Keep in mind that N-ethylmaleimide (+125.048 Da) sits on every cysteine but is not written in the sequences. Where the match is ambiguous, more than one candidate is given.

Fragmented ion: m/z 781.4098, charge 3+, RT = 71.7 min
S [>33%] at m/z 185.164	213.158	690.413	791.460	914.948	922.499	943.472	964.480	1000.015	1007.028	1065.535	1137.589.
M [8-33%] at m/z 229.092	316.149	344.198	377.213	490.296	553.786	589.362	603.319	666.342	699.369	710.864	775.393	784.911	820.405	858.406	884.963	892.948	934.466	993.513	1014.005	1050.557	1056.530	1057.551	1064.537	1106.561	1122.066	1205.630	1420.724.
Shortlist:
- VLMLTADHGPAVSGAMTTVITTR (prob. 99%)
Modifications: none; Calculated monoisotopic mass: 2341.2134 Da; Error: -2.5 ppm; Matched intensity: 69%; Bond coverage: 14 of 22; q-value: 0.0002; Observed mass: 2341.208 Da; Termini: one end was not made by the enzyme
Peak annotations: 185.164 (a2) | 213.158 (b2) | 344.198 (b3) | 377.213 (y3) | 490.296 (y4) | 553.786 (b11++) | 589.362 (y5) | 603.319 (b12++) | 666.342 (b14-H2O++) | 690.413 (y6) | 710.864 (b15++) | 791.460 (y7) | 892.948 (y18++) | 922.499 (y8) | 934.466 (y19-H2O++) | 943.472 (y19++) | 1000.015 (y20++) | 1050.557 (y10) | 1056.530 (y21-H2O++) | 1065.535 (y21++) | 1106.561 (b11) | 1122.066 (y22++) | 1137.589 (y11) | 1205.630 (b12) | 1420.724 (b15)

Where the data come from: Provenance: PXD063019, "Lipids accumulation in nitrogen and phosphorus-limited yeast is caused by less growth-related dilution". Organisms in this study: Yarrowia lipolytica and Rhodotorula toruloides. Sample conditions: strain: IFO0880; material: cells; method: label-free data-dependent acquisition, Orbitrap Fusion Lumos. enzyme=trypsin. Fragmentation: HCD.